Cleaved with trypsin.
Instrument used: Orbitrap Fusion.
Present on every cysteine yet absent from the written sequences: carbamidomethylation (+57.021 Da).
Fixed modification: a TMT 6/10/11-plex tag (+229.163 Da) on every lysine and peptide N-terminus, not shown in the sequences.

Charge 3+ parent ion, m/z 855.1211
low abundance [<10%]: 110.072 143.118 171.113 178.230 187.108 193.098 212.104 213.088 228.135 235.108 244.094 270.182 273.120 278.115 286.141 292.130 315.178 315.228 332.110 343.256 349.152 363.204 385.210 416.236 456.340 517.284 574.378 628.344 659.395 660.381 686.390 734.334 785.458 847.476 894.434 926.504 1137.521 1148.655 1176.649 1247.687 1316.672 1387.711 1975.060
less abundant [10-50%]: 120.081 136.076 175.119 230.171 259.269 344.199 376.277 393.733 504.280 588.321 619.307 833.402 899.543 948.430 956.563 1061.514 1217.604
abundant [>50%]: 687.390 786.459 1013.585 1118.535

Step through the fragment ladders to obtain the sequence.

The precursor ion (m/z 855.1211, charge 3+) has a neutral mass of 2562.341 Da.

y ladder, read from the C-terminal end, beginning with water plus a proton (19.018):
y1 175.119: +156.101 = R
y ion 504.280: +329.161 = an unassigned stretch
y ion 619.307: +115.027 = D
y ion 734.334: +115.027 = D
y ion 833.402: +99.068 = V
y ion 948.430: +115.028 = D
y ion 1061.514: +113.084 = L/I
y ion 1118.535: +57.021 = G
y ion 1217.604: +99.069 = V
y ion 1316.672: +99.068 = V
y ion 1387.711: +71.039 = A
Subtract the last y ion from the whole peptide (MH+): 1175.64 = an unassigned stretch

b fragments, read from the N-terminus, starting with one proton (1.007):
b ion 416.236: +415.229 = a gap, perhaps W, or A + D, or E + G, after taking off the terminal +229.16
b ion 517.284: +101.048 = T
b ion 588.321: +71.037 = A
b ion 687.390: +99.069 = V
b ion 786.459: +99.069 = V
b ion 899.543: +113.084 = L/I
b ion 956.563: +57.020 = G
b ion 1013.585: +57.022 = G
b ion 1176.649: +163.064 = Y
b ion 1247.687: +71.038 = A

Combined: [gap 415.229]TAVVLGGYAVVGLDVDD[gap 329.161]R. These steps give only the mass of each gap. Mass does not tell L from I, so L stands for either.

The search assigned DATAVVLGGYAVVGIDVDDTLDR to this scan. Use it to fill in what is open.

The gap of 415.229 is (+229.16)-DA, calculated 415.227.
The gap of 329.161 is TLD, calculated 329.159.
Total: 2562.338 Da calculated, 2562.341 Da from the precursor.

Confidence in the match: 0.99
Peak identities:
| m/z | ion |
|---|---|
| 136.076 | imm Y |
| 143.118 | int. AV-CO |
| 171.113 | int. AV |
| 175.119 | y1 |
| 228.135 | int. LGG |
| 230.171 | intact tag |
| 235.108 | int. YA |
| 270.182 | int. AVV |
| 273.120 | y2-NH3 |
| 278.115 | int. GGY |
| 286.141 | int. GID |
| 292.130 | int. GYA |
| 332.110 | int. DDT |
| 349.152 | int. GGYA |
| 385.210 | int. VGID |
| 416.236 | b2 |
| 504.280 | y4 |
| 517.284 | b3 |
| 588.321 | b4 |
| 619.307 | y5 |
| 659.395 | a5 |
| 687.390 | b5 |
| 734.334 | y6 |
| 786.459 | b6 |
| 833.402 | y7 |
| 899.543 | b7 |
| 948.430 | y8 |
| 956.563 | b8 |
| 1013.585 | b9 |
| 1061.514 | y9 |
| 1118.535 | y10 |
| 1148.655 | a10 |
| 1176.649 | b10 |
| 1217.604 | y11 |
| 1247.687 | b11 |
| 1316.672 | y12 |
| 1387.711 | y13 |